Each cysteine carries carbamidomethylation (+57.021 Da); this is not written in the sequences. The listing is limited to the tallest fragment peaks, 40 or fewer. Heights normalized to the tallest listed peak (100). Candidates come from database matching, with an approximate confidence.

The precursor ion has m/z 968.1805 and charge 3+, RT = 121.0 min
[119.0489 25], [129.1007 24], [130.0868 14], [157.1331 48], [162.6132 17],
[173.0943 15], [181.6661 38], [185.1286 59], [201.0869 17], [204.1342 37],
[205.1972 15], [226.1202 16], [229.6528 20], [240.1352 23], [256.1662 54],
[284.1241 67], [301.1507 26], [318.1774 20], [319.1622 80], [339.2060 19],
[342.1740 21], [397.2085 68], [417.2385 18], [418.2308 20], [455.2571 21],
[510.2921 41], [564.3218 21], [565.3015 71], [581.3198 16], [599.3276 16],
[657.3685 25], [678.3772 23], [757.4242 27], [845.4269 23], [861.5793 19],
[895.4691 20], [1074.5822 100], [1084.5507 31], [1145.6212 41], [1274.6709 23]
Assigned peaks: 204.1342 y2+ +GK; 319.1622 y3+ +N[+0.9840]; 418.2308 y4+ +V; 565.3015 y5+ +F; 678.3772 y6+ +I; 1074.5822 y10+; 1145.6212 y11+ +A; 1274.6709 y12+ +E; 185.1286 b2+ +AL; 256.1662 b3+ +A; 455.2571 b6+ +AGA; 845.4269 b10+; 130.0868 y1-NH3+; 301.1507 y3-H2O+; 1084.5507 b13-H2O+; 157.1331 a2+; 173.0943 internal TA; 201.0869 internal AE; 226.1202 internal APG; 284.1241 internal PGE; 397.2085 internal PGEL; 510.2921 internal PGELI
Likeliest peptide: ALAAGASTAMLGSLLAGTAEAPGELIFVN[+0.9840]GK (prob. 90%)
Precursor error: +1.3 ppm | Matched intensity: 70% | Bond coverage: 12 of 30 | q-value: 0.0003 | Source protein: Inosine-5'-monophosphate dehydrogenase (guaB, P9WKI7) | Species: Mycobacterium tuberculosis | Neutral mass: 2901.520 Da

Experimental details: The sample was obtained from Mycobacterium tuberculosis H37Rv. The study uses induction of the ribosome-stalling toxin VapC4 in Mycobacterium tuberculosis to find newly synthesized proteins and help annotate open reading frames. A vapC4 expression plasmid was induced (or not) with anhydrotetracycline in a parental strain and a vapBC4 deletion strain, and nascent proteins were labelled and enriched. The sample was digested using trypsin. Acquisition instrument: Orbitrap Eclipse.